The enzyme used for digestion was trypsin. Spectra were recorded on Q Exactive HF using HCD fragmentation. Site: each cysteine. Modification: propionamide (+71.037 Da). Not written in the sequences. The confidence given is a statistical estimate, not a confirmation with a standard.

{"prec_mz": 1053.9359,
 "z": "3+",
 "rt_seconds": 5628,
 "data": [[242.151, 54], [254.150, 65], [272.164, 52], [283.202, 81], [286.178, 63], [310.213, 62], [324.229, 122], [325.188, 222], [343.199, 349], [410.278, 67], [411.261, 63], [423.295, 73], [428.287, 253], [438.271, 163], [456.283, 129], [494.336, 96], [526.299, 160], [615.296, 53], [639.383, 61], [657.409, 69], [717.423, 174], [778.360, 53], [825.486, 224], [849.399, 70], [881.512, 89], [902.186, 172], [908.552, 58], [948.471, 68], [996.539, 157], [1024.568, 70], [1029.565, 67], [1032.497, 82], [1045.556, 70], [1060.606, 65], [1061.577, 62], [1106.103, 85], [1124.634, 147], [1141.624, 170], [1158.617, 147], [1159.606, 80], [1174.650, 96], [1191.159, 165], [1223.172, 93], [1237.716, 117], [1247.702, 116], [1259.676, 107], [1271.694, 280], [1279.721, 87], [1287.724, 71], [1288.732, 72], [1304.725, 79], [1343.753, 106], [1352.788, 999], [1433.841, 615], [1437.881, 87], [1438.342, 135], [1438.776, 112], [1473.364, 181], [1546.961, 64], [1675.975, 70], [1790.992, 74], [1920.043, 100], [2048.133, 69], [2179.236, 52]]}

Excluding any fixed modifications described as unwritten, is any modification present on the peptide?
None.

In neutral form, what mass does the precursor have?
Using (m/z − 1.00728) × 3, the mass is 3158.786 Da.

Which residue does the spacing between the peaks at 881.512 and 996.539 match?
The gap is 115.027, which matches aspartate (D), residue mass 115.027.

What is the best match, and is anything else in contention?
1. TLAGLPLLVAYKEDEIPVLKDELIHELK (near certain)

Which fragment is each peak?
526.299 (y4), 639.383 (y5), 881.512 (y7), 996.539 (y8), 1124.634 (y9), 1237.716 (y10), 1433.841 (y12), 717.423 (y12 2+), 1675.975 (y14), 1790.992 (y15), 1920.043 (y16), 2048.133 (y17), 1024.568 (y17 2+), 1106.103 (y18 2+), 1141.624 (y19 2+), 1191.159 (y20 2+), 1247.702 (y21 2+), 286.178 (b3), 343.199 (b4), 456.283 (b5), 1343.753 (y23-H2O 2+), 325.188 (b4-H2O), 438.271 (b5-H2O), 428.287 (a5), 242.151 (int LAG), 310.213 (int IPV), 324.229 (int LPL), 423.295 (int PLLV), 494.336 (int PLLVA)

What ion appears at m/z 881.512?
At m/z 881.512: y7, corresponding to the last 7 residues (ELIHELK), charge 1+.

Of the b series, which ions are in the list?
b3, b4 and b5.

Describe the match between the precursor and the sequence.
Against the calculated m/z of 1053.9354, the error is +0.5 ppm.

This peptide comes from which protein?
Eukaryotic translation initiation factor 5B (EIF5B, O60841), residues 941 to 968.